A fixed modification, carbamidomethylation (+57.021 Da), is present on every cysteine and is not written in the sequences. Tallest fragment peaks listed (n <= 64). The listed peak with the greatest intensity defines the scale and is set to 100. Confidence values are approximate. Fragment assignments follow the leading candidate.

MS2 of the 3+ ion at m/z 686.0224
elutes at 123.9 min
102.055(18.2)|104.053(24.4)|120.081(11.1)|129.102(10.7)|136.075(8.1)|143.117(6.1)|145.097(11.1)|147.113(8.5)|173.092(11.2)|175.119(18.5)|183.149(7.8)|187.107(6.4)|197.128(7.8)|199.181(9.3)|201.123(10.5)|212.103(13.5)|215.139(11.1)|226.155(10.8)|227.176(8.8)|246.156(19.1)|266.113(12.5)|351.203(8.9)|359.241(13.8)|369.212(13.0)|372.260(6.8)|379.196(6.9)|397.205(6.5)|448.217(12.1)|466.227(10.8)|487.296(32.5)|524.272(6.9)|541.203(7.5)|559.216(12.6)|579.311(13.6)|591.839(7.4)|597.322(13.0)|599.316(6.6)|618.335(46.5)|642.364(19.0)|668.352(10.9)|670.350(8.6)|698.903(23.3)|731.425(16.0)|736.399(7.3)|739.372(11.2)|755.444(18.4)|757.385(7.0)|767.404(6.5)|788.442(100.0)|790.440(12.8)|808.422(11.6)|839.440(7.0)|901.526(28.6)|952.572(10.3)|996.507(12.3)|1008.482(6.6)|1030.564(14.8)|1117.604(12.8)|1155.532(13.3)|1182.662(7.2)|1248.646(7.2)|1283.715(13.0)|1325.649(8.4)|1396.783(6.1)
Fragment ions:
m/z 788.442: y7+
m/z 618.335: y5+
m/z 487.296: y4+
m/z 901.526: y8+
m/z 104.053: imm. M
m/z 246.156: y2+
m/z 175.119: y1+
m/z 102.055: a1+
m/z 731.425: y6+
m/z 1030.564: y9+
m/z 359.241: y3+
m/z 579.311: b6-H2O+
m/z 212.103: internal-PN
m/z 1155.532: b11+
m/z 369.212: a4+
m/z 597.322: b6+
m/z 1117.604: y10+
m/z 559.216: internal-PNMSE
m/z 266.113: b3-H2O+
m/z 808.422: b8+
m/z 466.227: b5-H2O+
m/z 201.123: internal-LS
m/z 1325.649: b13+
m/z 1248.646: y11+
m/z 379.196: b4-H2O+
m/z 1008.482: b10-H2O+
m/z 397.205: b4+
Rank 1: EGPLSLPNMSELGLMQIAR
Confidence: 99%
Modified residues: none
Share of listed intensity explained: 58%
Bonds covered: 13 of 18
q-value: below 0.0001
Order not shown by the fragments: E1-L4, S5-L6, P7-N8

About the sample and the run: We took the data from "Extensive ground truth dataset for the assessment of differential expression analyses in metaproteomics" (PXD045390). Digestion: trypsin. The instrument was Orbitrap Exploris 480, and the fragmentation method was HCD.